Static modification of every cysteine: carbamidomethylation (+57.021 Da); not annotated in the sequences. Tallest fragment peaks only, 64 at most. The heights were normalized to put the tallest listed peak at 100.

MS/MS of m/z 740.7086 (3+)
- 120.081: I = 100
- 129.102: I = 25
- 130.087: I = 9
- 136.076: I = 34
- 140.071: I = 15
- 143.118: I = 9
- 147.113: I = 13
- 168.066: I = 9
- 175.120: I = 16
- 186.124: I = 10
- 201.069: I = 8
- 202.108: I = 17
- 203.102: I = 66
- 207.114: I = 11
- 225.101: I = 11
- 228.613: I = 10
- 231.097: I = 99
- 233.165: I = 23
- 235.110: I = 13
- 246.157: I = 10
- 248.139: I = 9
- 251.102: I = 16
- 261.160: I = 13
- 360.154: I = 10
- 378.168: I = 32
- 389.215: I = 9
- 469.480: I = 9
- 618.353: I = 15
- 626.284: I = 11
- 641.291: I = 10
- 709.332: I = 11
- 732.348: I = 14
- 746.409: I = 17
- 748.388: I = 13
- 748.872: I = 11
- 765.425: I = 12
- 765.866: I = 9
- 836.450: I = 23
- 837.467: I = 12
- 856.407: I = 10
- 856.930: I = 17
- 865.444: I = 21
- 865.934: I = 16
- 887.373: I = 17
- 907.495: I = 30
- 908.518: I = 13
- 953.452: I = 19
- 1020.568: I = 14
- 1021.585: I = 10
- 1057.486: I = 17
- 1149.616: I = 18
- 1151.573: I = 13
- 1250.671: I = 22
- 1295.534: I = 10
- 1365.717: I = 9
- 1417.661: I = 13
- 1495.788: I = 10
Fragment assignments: Imm-F = 120.08 | y1-H2O = 129.10 | y1-NH3 = 130.09 | y1 = 147.11 | a2 = 203.10 | int(SF-CO) = 207.11 | b2 = 231.10 | int(FL-CO) = 233.17 | int(SF) = 235.11 | int(FL) = 261.16 | b3-H2O = 360.15 | b3 = 378.17 | y3 = 389.22 | y5 = 618.35 | y13++ = 748.39 | y6 = 765.43 | y7 = 836.45 | b7 = 856.41 | y15-NH3++ = 856.93 | y15++ = 865.44 | y8 = 907.50 | y9 = 1020.57 | y10 = 1149.62 | y11 = 1250.67
Ranking:
- TEFLSFMNTELAAFTKNQK - near certain, 99%
PTMs: none; Chemical formula: C100H154N24O31S; Stretches of unproven order: T1-E2, S5-F6, T15-K16, N17-Q18

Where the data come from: The sample was obtained from Homo sapiens. Sample conditions: strain: A431; treatment: BH3-mimetic cocktail (ABT-737 plus S63845); dose: 2.5 µM ABT-737, 0.5 µM S63845. The protease used was trypsin. The fragmentation method was HCD, and the measurements were made on Orbitrap Eclipse.